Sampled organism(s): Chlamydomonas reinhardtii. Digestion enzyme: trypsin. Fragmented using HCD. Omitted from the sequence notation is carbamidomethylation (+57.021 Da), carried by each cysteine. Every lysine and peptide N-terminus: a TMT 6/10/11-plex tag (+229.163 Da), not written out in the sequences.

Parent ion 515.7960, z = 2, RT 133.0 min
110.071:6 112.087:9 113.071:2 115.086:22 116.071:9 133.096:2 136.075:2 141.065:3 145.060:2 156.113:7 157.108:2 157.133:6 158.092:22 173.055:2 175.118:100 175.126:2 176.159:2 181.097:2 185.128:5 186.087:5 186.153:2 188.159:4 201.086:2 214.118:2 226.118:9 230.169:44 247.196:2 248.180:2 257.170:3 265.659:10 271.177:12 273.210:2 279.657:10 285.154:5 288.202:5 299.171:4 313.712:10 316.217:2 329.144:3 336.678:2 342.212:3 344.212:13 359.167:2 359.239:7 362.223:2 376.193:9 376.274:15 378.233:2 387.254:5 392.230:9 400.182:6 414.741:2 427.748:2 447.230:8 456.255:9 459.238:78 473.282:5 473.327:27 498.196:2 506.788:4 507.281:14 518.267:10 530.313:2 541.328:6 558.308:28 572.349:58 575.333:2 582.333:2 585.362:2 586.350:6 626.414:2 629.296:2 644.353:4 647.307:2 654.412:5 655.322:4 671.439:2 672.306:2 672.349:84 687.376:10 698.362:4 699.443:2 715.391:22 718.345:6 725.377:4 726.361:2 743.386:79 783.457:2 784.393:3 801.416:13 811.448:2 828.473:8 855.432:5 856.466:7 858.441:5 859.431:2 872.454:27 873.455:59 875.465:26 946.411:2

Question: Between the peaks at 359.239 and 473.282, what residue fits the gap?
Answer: Spacing 114.043 -> asparagine (N), residue mass 114.043.

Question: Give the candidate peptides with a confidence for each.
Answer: {"NDVNAIR": "high"}

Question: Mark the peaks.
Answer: {"y1": 175.118, "b4": 672.349, "b5": 743.386, "b2": 459.238, "y5": 572.349, "intact tag": 230.169, "b3": 558.308, "a5": 715.391, "y1-NH3": 158.092, "parent-NH3++": 507.281, "b1": 344.212, "y2-NH3": 271.177, "y6": 687.376, "immonium R-NH3": 112.087, "y4-NH3": 456.255, "a6": 828.473, "b6": 856.466, "y3": 359.239, "int(DVNA)": 400.182, "int(AI-CO)": 157.133, "y4": 473.282, "y2": 288.202, "int(AI)": 185.128, "int(VNA)": 285.154, "int(NA)": 186.087, "b5-H2O": 725.377, "b4-NH3": 655.322, "a4": 644.353, "int(NAI)": 299.171, "parent-H2O++": 506.788, "int(DVN)": 329.144, "y3-NH3": 342.212, "b5-NH3": 726.361, "a1": 316.217, "int(VN)": 214.118, "y1-H2O": 157.108, "a3": 530.313}